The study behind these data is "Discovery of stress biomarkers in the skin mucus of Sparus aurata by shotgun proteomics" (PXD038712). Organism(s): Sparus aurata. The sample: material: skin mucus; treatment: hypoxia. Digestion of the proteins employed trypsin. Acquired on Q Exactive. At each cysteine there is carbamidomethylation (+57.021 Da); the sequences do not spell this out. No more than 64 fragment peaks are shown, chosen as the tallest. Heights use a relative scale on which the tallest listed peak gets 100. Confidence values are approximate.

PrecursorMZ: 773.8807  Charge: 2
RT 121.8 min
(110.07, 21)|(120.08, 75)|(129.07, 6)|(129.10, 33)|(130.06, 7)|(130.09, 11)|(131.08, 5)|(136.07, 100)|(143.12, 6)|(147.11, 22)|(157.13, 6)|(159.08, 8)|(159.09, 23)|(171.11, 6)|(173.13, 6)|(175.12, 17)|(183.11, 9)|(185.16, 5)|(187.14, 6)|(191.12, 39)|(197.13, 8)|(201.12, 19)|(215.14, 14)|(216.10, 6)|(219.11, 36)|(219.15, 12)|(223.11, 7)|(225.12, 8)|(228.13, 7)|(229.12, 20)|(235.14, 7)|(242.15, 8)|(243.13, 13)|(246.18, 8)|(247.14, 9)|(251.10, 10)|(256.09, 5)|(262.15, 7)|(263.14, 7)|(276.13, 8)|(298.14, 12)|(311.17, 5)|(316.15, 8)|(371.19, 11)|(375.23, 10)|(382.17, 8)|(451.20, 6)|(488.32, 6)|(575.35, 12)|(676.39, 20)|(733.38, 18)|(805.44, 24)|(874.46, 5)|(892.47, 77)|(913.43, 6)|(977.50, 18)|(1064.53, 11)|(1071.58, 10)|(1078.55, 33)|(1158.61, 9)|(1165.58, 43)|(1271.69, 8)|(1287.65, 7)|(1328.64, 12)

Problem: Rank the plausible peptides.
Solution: AFYSWSETSILSR
Estimated probability: 99%

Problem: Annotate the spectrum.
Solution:
175.12: y1
262.15: y2
375.23: y3
488.32: y4
575.35: y5
676.39: y6
805.44: y7
892.47: y8
1078.55: y9
1165.58: y10
1328.64: y11
219.11: b2
382.17: b3
874.46: y8-H2O
451.20: b4-H2O
191.12: a2
173.13: internal SI-CO
183.11: internal SI-H2O
201.12: internal SI
223.11: internal YS-CO
251.10: internal YS
120.08: imm F
136.07: imm Y
159.09: imm W

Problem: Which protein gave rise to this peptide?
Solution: Methylmalonate-semialdehyde/malonate-semialdehyde dehydrogenase [acylating], mitochondrial (ALDH6A1, A0A671YPH3), residues 79 to 91.

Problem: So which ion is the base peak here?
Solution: That's imm Y at m/z 136.07, in other words the immonium ion of tyrosine.